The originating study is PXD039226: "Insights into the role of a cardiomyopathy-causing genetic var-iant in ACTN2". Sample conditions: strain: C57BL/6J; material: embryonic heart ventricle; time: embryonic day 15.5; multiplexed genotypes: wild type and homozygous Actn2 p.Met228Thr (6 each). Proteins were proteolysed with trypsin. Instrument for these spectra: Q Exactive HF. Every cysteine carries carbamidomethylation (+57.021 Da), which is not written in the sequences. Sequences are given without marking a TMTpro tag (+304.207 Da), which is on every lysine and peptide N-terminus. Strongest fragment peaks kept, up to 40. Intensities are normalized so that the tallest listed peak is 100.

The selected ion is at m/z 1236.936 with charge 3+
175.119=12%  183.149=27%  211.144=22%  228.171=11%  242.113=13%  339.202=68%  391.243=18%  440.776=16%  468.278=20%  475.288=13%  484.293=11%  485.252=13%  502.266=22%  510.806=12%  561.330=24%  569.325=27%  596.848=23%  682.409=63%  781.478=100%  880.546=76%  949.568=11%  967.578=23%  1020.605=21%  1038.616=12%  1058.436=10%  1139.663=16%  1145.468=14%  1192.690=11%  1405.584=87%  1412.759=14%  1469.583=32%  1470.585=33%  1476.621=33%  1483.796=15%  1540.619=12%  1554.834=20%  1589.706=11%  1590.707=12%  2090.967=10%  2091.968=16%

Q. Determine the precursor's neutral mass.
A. Multiplying (m/z − 1.00728) by 3 gives a neutral mass of 3707.786 Da.

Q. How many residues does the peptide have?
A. 31 residues long.

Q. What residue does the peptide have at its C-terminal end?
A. Arginine, symbol R.

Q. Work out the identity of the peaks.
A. y1 (175.119); y3 (485.252); y12 (1469.583); y13 (1540.619); b1 (468.278); b2 (569.325); b3 (682.409); b4 (781.478); b5 (880.546); b6 (967.578); b7 (1038.616); b8 (1139.663); b11 (1412.759); b12 (1483.796); b13 (1554.834); y9-CH4SO (1058.436); y10-CH4SO (1145.468); y12-CH4SO (1405.584); y13-CH4SO (1476.621); y14-CH4SO (1589.706); y18-CH4SO (2090.967); b6-H2O (949.568); b7-H2O (1020.605); b9-H2O (1192.690); internal PL-CO (183.149); internal PL (211.144); internal PLQ (339.202); internal PLQY (502.266); y12 isotope (1470.585); y14-CH4SO isotope (1590.707); y18-CH4SO isotope (2091.968)

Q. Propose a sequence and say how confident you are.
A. YTIVVSATASDAAPLQYLAPYSGCSM(ox)GEYFR
Chance of being right: 0.99

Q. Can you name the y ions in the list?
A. y1, y3, y12 and y13.

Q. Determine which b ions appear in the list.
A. b1, b2, b3, b4, b5, b6, b7, b8, b11, b12 and b13.